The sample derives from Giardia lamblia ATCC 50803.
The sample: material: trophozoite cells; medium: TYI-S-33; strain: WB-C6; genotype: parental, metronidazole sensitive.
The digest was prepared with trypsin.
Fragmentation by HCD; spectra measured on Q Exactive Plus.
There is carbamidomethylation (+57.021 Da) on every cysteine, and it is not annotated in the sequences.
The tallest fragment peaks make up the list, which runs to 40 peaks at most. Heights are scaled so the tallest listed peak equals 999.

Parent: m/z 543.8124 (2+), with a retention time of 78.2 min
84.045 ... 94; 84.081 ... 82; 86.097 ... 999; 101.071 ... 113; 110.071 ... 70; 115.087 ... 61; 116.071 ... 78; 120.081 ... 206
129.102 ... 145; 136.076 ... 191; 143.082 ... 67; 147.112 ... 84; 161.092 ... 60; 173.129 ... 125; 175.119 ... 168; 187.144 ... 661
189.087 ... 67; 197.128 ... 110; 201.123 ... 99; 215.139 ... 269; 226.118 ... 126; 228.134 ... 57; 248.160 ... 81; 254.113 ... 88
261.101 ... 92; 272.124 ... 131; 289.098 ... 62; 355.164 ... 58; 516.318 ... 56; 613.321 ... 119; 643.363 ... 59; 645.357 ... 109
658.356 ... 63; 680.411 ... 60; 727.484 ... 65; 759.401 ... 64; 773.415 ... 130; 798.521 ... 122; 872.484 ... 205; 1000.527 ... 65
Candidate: LTVQELLDR, almost certain, 99%
PTMs: none
Calculated monoisotopic mass: 1085.6081 Da
Precursor error: +2.0 ppm
Matched intensity: 57%
Bonds covered: 5 of 8
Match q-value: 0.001
Protein: Chromosome segregation protein (GL50803_0014345, A8BZG4)
Location: 1367-1375
Fragment matches:
mz,ion
84.045,immonium E-H2O
86.097,immonium L/I
101.071,immonium Q
173.129,int TV-CO
175.119,y1
187.144,a2
197.128,b2-H2O
201.123,int TV
215.139,b2
228.134,int VQ
516.318,y4
645.357,y5
773.415,y6
872.484,y7